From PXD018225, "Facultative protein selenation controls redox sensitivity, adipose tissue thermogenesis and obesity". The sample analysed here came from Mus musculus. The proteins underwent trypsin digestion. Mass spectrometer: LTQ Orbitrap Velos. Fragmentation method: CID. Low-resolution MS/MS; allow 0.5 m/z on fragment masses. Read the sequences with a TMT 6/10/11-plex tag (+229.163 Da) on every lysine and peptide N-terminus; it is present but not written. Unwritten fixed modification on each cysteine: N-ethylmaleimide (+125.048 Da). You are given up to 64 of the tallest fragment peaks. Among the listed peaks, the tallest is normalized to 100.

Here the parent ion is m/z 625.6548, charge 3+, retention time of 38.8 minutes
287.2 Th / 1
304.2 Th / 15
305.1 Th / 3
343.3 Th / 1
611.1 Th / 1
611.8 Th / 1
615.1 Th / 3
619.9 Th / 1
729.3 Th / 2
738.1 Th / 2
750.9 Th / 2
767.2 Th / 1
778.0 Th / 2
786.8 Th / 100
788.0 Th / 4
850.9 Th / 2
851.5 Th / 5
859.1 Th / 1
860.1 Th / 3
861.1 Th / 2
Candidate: LLVSMCQGNRDER
ID confidence: 90%
Molecular formula: C74[13C]4H132N23[15N]O25S2
Calculated mass: 1873.9341 Da
Error: +4.5 ppm
Explained intensity: 77%
Source protein: Annexin A7 (Anxa7, Q07076)
Taxon: Mus musculus
Neutral mass: 1873.943 Da
Residues the ladder does not order: L1-D11
What each peak is:
* 304.2 = y2
* 786.8 = b11++
* 850.9 = b12++